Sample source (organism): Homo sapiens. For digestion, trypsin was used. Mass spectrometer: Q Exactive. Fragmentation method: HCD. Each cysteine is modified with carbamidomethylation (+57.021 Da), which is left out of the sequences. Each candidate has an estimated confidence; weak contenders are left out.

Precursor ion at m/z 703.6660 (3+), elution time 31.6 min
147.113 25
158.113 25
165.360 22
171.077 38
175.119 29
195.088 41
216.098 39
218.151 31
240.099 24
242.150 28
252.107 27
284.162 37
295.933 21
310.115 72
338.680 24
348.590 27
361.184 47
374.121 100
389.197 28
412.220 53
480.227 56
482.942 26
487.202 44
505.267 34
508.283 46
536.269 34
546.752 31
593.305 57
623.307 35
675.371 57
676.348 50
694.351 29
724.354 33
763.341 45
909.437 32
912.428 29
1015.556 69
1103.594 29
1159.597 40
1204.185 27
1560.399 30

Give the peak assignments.
| m/z | ion |
|---|---|
| 147.113 | y1 +K |
| 536.269 | y5 |
| 623.307 | y6 +S |
| 724.354 | y7 +T |
| 912.428 | y9 +ST |
| 195.088 | b2 +HG |
| 252.107 | b3 +G |
| 480.227 | b5 +LD |
| 593.305 | b6 +L |
| 694.351 | b7 +T |
| 909.437 | b9 +TN |
| 676.348 | b7-18 |
| 338.680 | b7-18^2+ |
| 389.197 | b8-18^2+ |
| 546.752 | b11-18^2+ |

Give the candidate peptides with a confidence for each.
{"HGGLDLTTNNSSSTTSSNTSK": "99%"}